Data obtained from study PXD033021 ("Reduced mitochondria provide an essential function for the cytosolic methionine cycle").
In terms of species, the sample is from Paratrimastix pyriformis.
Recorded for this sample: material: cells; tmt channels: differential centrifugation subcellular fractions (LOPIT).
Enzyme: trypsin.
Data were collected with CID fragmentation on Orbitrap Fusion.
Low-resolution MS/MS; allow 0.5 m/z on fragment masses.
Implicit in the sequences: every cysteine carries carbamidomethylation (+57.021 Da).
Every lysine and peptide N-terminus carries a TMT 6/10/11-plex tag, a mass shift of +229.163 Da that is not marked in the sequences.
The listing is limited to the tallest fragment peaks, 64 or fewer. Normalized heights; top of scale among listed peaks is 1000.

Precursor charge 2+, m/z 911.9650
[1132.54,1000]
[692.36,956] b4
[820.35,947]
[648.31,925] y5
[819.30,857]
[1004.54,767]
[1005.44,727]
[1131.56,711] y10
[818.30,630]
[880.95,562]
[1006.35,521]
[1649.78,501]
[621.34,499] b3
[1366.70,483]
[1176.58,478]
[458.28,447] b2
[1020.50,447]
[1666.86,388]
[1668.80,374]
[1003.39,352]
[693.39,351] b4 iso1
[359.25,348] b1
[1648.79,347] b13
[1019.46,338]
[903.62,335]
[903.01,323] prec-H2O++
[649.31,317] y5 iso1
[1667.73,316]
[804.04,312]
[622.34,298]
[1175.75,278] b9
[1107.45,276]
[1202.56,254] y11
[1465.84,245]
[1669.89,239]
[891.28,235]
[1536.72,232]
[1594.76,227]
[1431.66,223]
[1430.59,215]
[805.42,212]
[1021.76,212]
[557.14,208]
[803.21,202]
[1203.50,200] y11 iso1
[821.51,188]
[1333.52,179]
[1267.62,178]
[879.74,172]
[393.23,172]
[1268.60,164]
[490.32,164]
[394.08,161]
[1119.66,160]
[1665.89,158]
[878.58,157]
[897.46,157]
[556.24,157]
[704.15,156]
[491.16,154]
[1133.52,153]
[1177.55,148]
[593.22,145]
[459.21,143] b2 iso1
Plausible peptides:
  EVYAPASLDCAELR [90%]
Mods: only the fixed ones; Matched intensity: 27%; Bond coverage: 6 of 13; Organism: Paratrimastix pyriformis